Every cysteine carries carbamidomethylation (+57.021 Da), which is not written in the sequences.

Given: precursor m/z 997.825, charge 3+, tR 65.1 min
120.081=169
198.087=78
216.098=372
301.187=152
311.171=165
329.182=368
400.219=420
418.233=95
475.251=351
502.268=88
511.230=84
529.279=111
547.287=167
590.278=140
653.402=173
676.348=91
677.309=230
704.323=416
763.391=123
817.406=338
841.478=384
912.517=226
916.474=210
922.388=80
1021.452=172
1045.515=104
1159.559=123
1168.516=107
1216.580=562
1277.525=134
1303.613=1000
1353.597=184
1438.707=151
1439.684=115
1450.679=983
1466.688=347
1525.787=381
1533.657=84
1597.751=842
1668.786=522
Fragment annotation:
841.478,y8
912.517,y9 +A
1525.787,y15
763.391,y15(2+)
922.388,b7
1021.452,b8 +V
511.230,b8(2+)
1168.516,b9 +F
1353.597,b11 +QG
677.309,b11(2+)
1466.688,b12 +I
120.081,immonium F
Assignment: RDYNCVNVFQGIPDNSTVAPGAEINIK
Posterior probability: 90%
Mods: only the fixed ones
Elemental formula: C129H203N37O43S
Share of listed intensity explained: 23%
Bond coverage: 7 of 26
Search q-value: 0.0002
Protein match: DNA, SC012 (AO090012000708, Q2UC76)
Taxon: Aspergillus oryzae
Neutral mass: 2990.453 Da
Order taken from the database: R1-N7, Q10-G11, P13-V18, P20-K27

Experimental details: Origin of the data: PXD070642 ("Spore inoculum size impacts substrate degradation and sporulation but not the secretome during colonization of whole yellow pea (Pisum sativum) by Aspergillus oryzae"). The study's record names Lathyrus oleraceus and Aspergillus oryzae RIB40. Aqueous extracts of colonized peas; SDC lysis, TCEP/CAA reduction-alkylation, Lys-C/trypsin digestion, C18 cleanup; nanoLC C18 85 min gradient, Orbitrap Exploris 480 DDA HCD, technical triplicates. Sample details: material: aqueous extract of colonized pea; time: 7 days; medium: whole yellow pea (solid-state fermentation). The digesting enzyme was trypsin. The mass spectrometer used for acquisition was Orbitrap Exploris 480.